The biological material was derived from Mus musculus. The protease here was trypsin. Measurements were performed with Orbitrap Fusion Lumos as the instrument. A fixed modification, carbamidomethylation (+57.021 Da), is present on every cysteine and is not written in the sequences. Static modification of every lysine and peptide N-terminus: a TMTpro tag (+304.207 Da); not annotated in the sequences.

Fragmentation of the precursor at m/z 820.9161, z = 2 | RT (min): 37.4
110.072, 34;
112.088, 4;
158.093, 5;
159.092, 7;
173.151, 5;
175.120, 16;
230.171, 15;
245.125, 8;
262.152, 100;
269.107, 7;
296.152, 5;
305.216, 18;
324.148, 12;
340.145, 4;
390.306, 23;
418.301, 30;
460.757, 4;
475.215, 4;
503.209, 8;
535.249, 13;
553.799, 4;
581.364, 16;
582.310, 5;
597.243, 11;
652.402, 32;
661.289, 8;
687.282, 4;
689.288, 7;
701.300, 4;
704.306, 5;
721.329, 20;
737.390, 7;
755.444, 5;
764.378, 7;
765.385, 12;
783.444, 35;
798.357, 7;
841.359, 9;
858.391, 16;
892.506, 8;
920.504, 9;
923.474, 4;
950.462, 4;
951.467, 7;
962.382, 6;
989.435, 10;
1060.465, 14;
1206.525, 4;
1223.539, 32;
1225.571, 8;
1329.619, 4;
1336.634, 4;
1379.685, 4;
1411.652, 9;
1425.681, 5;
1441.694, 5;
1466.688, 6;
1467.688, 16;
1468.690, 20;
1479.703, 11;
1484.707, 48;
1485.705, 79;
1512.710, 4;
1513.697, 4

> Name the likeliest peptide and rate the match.
IYAMHWGTDSR, probability 0.99

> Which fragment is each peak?
immonium H at 110.072, immonium R-NH3 at 112.088, y(1)-NH3 at 158.093, immonium W at 159.092, y(1) at 175.120, y(2)-NH3 at 245.125, y(2) at 262.152, internal-MH at 269.107, internal-HW-CO at 296.152, intact tag at 305.216, internal-HW at 324.148, internal-AMH at 340.145, a(1) at 390.306, b(1) at 418.301, b(5)(2+) at 460.757, internal-YAMH at 503.209, y(5) at 535.249, b(6)(2+) at 553.799, b(2) at 581.364, b(7)(2+) at 582.310, b(3) at 652.402, y(6)-NH3 at 704.306, y(6) at 721.329, a(4) at 755.444, b(4) at 783.444, y(7)-NH3 at 841.359, y(7) at 858.391, a(5) at 892.506, b(5) at 920.504, y(8) at 989.435, y(9) at 1060.465, y(10) at 1223.539, b(9) at 1379.685

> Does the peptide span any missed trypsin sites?
Zero missed sites.

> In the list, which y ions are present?
y1, y2, y5, y6, y7, y8, y9 and y10.

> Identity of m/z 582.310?
m/z: 582.310 | Ion: b(7)(2+) | Description: the first 7 residues (IYAMHWG), charge 2+